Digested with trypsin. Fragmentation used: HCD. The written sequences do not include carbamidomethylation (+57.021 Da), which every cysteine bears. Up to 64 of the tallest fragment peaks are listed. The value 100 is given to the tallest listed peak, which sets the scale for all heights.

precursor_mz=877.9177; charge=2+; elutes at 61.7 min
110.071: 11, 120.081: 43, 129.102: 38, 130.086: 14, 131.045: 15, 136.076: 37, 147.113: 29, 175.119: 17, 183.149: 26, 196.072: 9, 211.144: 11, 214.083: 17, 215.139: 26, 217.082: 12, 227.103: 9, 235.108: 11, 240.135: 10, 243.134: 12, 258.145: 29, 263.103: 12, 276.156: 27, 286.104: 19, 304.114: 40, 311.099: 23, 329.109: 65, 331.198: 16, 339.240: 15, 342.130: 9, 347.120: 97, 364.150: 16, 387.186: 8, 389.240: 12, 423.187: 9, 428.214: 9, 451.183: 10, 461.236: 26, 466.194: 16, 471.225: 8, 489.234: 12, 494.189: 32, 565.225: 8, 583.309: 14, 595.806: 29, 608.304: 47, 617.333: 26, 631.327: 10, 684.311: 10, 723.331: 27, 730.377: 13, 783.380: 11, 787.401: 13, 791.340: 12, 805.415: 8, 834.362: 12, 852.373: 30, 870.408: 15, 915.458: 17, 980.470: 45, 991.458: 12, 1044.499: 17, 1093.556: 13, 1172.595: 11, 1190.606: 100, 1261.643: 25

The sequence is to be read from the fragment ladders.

Precursor: m/z 877.9177; charge: 2+; neutral mass: 1753.821 Da.

For the y series, read from the C-terminus and start from water plus a proton (19.018):
y1 147.113: +128.095 = K
y2 276.156: +129.043 = E
y4 461.236: +185.080 = a gap that fits A + N, or G + Q (order open)
y5 608.304: +147.068 = F
y6 723.331: +115.027 = D
y7 852.373: +129.042 = E
y8 980.470: +128.097 = K
y9 1093.556: +113.086 = L/I
y10 1190.606: +97.050 = P
y11 1261.643: +71.037 = A
Taking the last y ion from MH+ leaves 493.19 = an unassigned stretch

Here is the b series, read from the N-terminus and starting from a proton (1.007):
b1 131.045: +130.038 = S with the terminal +43.01
b3 347.120: +216.075 = a gap that fits D + T, or E + S (order open)
b4 494.189: +147.069 = F
b5 565.225: +71.036 = A

Putting the steps together: (carb)-S[216.075 Da]FAPLKEDF[185.080 Da]EK. This is not a full sequence. L is written for L/I.

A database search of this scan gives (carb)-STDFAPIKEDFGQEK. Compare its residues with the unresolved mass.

The gap of 216.075 is TD, calculated 216.075.
The gap of 185.080 is GQ, calculated 185.080.
Peptide mass: 1753.816 Da (calculated).

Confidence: 99%
Ion assignments: y1 (147.11) | y2 (276.16) | y4 (461.24) | y5 (608.30) | y6 (723.33) | y7 (852.37) | y8 (980.47) | y9 (1093.56) | y10 (1190.61) | y10++ (595.81) | y11 (1261.64) | y11++ (631.33) | b1 (131.05) | b3 (347.12) | b4 (494.19) | b5 (565.23) | y1-H2O (129.10) | y1-NH3 (130.09) | y2-H2O (258.15) | y3-NH3 (387.19) | y7-H2O (834.36) | y10-H2O (1172.60) | b2-H2O (214.08) | b3-H2O (329.11) | a4 (466.19) | internal PI-CO (183.15) | internal PI (211.14) | internal TD (217.08) | internal DF-CO (235.11) | internal DF (263.10) | internal PIK (339.24) | internal TDF (364.15) | internal PIKED (583.31) | internal PIKEDF (730.38) | immonium F (120.08)